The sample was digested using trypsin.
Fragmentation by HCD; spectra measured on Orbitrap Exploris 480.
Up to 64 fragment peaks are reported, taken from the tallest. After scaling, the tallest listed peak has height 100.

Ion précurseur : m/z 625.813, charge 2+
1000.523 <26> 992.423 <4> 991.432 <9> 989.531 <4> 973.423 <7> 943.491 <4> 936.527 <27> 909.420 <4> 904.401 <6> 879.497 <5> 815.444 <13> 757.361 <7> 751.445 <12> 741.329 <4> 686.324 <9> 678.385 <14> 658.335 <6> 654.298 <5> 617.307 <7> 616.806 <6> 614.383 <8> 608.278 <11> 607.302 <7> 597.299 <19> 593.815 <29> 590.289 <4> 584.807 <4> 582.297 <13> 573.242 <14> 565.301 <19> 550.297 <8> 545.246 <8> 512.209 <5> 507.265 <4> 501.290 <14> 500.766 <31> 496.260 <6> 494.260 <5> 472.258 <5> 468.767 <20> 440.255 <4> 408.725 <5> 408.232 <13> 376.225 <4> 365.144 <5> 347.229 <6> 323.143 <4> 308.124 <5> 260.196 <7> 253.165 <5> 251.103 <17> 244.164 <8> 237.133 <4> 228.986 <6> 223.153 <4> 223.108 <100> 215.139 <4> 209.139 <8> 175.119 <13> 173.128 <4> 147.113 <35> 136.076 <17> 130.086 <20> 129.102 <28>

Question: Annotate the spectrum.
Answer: {"y1": 147.113, "y2": 260.196, "y3": 347.229, "y4": 494.260, "y5": 565.301, "y6": 678.385, "y7": 815.444, "y9++": 472.258, "y10": 1000.523, "y10++": 500.766, "y11++": 582.297, "b2": 251.103, "b3": 308.124, "b4": 365.144, "b6": 573.242, "b7": 686.324, "b8": 757.361, "b9": 904.401, "b10": 991.432, "y1-H2O": 129.102, "y1-NH3": 130.086, "y6-CH4SO": 614.383, "y7-CH4SO": 751.445, "y9-CH4SO++": 440.255, "y10-CH4SO": 936.527, "y10-CH4SO++": 468.767, "y11-CH4SO++": 550.297, "b10-H2O": 973.423, "a2": 223.108, "a6": 545.246, "a7": 658.335, "parent-CH4SO++": 593.815, "parent-H2O++": 616.806, "int GGAH": 323.143, "immonium Y": 136.076, "parent-H2O++ 13C": 617.307}

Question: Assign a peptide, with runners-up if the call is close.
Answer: SYGGAHIAM[Oxidation]SIK (prob. 99%)